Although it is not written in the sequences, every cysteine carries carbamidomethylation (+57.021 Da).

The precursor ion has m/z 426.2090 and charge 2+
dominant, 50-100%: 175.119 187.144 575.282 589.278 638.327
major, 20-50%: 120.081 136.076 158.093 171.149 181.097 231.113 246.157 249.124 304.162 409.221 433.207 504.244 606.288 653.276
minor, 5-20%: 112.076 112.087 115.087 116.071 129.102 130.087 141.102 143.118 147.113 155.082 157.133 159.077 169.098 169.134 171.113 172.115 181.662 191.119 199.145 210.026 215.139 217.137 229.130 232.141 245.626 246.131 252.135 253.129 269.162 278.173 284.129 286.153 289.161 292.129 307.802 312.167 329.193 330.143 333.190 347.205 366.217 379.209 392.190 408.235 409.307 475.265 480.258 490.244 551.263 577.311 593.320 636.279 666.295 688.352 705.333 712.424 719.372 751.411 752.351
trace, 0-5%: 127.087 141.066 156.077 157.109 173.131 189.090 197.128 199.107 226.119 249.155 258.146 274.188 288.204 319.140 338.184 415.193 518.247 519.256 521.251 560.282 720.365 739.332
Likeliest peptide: VVAEM(ox)MR
Probability correct: 0.35
Could also be: EGSPTFGR picked at isotope +1, 0.25; VVAEMM(ox)R, 0.20
Neutral mass: 850.403 Da
Annotation, assuming the first: imm(R-NH3) = 112.09; y1-H2O = 157.11; y1-NH3 = 158.09; a2 = 171.15; y1 = 175.12; b2 = 199.15; y5-CH4SO = 589.28; y5 = 653.28; y6 = 752.35
Looks chimeric with: TIYQTAR, charge 2, m/z 426.73; its peaks: b2 = 215.14; y2 = 246.16; y3 = 347.21; y4 = 475.27; y5 = 638.33; y6 = 751.41

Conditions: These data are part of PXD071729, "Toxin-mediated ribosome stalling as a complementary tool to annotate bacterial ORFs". Source organism: Mycobacterium tuberculosis H37Rv. The digesting enzyme was trypsin. The data come from Orbitrap Eclipse.